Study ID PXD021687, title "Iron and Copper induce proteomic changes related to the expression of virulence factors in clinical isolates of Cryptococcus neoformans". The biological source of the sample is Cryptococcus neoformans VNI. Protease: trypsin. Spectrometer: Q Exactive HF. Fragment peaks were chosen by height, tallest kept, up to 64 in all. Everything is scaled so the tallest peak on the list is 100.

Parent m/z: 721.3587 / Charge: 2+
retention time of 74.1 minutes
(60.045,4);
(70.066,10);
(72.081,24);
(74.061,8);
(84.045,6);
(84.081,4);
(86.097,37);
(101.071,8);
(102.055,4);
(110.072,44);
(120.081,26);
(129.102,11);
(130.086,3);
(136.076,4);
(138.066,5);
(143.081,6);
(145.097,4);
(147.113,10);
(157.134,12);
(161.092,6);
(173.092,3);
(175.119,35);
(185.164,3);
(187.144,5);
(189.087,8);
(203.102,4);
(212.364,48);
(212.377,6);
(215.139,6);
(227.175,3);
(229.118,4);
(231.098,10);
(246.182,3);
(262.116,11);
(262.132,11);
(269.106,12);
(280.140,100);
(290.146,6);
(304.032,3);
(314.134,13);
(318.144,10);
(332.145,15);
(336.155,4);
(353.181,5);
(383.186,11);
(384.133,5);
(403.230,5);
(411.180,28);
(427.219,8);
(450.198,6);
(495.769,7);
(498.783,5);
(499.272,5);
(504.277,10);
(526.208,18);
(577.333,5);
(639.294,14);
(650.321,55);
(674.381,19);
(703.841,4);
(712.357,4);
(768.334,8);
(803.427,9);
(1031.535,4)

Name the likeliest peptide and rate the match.
AAHMDLEGLTLDR - 99%

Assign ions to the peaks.
mz,ion
74.061,Imm-T
84.045,Imm-E-H2O
86.097,Imm-L/I
102.055,Imm-E
110.072,Imm-H
143.081,b2
175.119,y1
187.144,int LT-CO
215.139,int LT
229.118,int DL
262.132,b3-H2O
269.106,int HM
280.140,b3
290.146,y2
383.186,a4
384.133,int HMD
403.230,y3
411.180,b4
504.277,y4
526.208,b5
639.294,b6
650.321,y11 2+
674.381,y6
712.357,parent-H2O 2+
768.334,b7
803.427,y7
1031.535,y9

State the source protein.
Argininosuccinate synthase (CNAG_00930, J9VRF4), residues 296 to 308.

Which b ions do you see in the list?
b2, b3, b4, b5, b6 and b7.

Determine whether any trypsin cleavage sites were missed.
It has none.

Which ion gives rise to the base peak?
It is b3 at m/z 280.140: the first 3 residues (AAH), charge 1+.